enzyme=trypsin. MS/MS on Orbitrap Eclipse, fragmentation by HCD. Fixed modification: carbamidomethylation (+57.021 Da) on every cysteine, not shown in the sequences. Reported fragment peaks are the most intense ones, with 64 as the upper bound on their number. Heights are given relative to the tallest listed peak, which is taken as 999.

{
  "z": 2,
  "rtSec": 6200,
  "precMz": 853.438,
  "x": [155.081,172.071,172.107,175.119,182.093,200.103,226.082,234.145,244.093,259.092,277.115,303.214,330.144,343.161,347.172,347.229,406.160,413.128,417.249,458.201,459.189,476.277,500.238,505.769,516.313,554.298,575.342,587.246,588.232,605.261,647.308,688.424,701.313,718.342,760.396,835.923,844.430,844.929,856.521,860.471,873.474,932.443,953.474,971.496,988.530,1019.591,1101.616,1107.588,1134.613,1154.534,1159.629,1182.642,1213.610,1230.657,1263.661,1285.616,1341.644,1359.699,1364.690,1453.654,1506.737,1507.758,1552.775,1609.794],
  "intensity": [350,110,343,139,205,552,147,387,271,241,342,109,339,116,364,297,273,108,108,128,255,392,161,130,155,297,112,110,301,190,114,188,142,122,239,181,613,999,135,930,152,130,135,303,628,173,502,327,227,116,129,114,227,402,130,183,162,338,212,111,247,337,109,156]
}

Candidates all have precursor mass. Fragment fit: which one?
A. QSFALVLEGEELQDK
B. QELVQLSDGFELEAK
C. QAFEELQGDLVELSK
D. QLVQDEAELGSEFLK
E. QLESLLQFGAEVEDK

The answer is C. Matching b and y ions: 0 for A, 1 for B, 14 for C, 0 for D and 0 for E.

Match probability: 99%
What each peak is:
  844.929 prec-NH3++
  860.471 y8
  988.530 y9
  844.430 prec-H2O++
  200.103 b2
  1101.616 y10
  1230.657 y11
  476.277 y4
  234.145 y2
  347.172 b3
  172.107 a2
  330.144 b3-NH3
  1359.699 y12
  971.496 y9-NH3
  588.232 b5-NH3
  347.229 y3
  406.160 internal FEE
  459.189 b4-NH3
  259.092 internal EE
  182.093 b2-H2O
  605.261 b5
  688.424 y6
  1341.644 b12-H2O
  500.238 internal EELQ
  701.313 b6-NH3
  458.201 b4-H2O
  718.342 b6
  575.342 y5
  587.246 b5-H2O